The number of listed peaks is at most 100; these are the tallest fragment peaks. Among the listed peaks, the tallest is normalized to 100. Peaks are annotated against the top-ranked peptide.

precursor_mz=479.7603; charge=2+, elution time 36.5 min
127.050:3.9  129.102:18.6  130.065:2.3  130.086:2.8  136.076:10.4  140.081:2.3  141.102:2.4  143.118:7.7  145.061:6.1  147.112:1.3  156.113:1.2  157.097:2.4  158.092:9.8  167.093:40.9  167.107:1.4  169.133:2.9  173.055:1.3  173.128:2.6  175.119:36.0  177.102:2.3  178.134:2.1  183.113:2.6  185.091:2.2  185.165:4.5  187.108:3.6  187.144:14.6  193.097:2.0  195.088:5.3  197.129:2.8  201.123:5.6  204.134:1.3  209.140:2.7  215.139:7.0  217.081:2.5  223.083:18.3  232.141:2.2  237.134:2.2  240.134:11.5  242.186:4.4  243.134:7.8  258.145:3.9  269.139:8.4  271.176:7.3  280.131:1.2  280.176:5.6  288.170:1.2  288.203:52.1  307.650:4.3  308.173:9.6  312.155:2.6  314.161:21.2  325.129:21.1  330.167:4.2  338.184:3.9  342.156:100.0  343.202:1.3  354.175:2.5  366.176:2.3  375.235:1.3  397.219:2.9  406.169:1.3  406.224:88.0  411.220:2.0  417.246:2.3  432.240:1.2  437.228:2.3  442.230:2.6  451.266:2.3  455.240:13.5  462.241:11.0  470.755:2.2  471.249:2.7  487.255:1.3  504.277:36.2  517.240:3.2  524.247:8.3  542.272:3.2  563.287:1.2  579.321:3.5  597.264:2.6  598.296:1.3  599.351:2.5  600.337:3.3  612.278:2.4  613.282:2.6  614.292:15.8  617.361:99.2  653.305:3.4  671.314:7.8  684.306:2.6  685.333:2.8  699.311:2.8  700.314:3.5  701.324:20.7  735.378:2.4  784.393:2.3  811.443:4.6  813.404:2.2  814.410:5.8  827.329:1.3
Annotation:
175.12  y1 +R
288.20  y2 +I
417.25  y3 +E
504.28  y4 +S
617.36  y5 +L
811.44  y6 +H[+57.0215]
406.22  y6++
342.16  b2 +FH[+57.0215]
455.24  b3 +L
542.27  b4 +S
671.31  b5 +E
784.39  b6 +I
158.09  y1-NH3
271.18  y2-NH3
487.26  y4-NH3
599.35  y5-H2O
600.34  y5-NH3
397.22  y6-H2O++
437.23  b3-H2O
653.31  b5-H2O
314.16  a2
470.76  precursor-H2O++
471.25  precursor-NH3++
173.13  internal LS-CO
183.11  internal LS-H2O
201.12  internal LS
215.14  internal EI-CO
217.08  internal SE
243.13  internal EI
280.18  internal H[+57.0215]L-CO
308.17  internal H[+57.0215]L
312.16  internal LSE-H2O
330.17  internal LSE
524.25  internal H[+57.0215]LSE
Interpretation: FH[+57.0215]LSEIR - 0.90
PTMs: carbamidomethylation on H2
Molecular formula: C43H67N13O12
Theoretical neutral mass: 957.5032 Da
Precursor error: +3.0 ppm
Protein match: Gamma-crystallin C (CRYGC, P07315)
Measured neutral mass: 957.506 Da

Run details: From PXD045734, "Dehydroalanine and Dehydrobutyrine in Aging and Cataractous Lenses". This one is from Homo sapiens. Recorded for this sample: material: lens fiber cells; extract: urea-insoluble fraction; lens region: cortex. The enzyme used for digestion was trypsin. Which instrument and fragmentation? Q Exactive and HCD.